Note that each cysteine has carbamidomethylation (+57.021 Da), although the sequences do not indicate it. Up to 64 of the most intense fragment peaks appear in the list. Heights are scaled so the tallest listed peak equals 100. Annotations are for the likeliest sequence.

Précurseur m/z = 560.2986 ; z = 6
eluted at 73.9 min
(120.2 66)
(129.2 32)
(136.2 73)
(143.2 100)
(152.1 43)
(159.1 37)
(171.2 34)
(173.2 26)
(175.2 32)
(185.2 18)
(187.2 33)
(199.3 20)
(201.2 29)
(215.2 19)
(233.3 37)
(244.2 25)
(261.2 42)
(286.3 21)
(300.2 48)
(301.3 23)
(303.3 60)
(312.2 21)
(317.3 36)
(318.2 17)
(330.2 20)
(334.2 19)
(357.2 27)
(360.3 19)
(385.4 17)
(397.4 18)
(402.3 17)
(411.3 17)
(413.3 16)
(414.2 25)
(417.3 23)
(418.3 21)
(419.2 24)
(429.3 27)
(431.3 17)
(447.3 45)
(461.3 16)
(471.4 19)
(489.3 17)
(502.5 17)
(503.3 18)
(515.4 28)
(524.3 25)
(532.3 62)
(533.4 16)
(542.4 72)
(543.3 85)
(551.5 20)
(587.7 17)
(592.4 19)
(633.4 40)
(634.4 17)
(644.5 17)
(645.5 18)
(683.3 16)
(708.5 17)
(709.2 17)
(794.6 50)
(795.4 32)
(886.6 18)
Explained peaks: {"y1 +R": 175.2, "y2 +K": 303.3, "y3 +D": 418.3, "y5 +SQ": 633.4, "y5++": 317.3, "y8++ +QML": 503.3, "y13++": 794.6, "y15++ +AL": 886.6, "b2 +GL": 171.2, "b4 +DA": 357.2, "b12++": 644.5, "a2": 143.2, "b3 or y2-NH3": 286.3, "y5 isotope": 634.4}
Shortlist:
1) GLDASIEHDIVHGLQALPSRIEQMLSQDKR (0.90)
Formula: C143H238N44O47S
Calculated monoisotopic mass: 3355.7307 Da
Backbone bonds with an ion: 10 of 29
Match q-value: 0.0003
Protein's organism: Escherichia coli
Stretches of unproven order: G1-L2, D3-A4, S5-H12, G13-Q15, A16-L17, P18-E22, Q23-L25, S26-Q27

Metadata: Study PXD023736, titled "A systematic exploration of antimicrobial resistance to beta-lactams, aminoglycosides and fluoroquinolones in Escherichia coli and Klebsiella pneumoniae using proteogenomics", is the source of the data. Sample: Escherichia coli. Experimental condition: material: cell pellet; medium: Mueller-Hinton II broth; time: overnight culture. Cleavage enzyme: trypsin. Mass spectrometer Orbitrap Fusion Lumos, fragmentation HCD. Fragment m/z values are accurate only to about 0.5.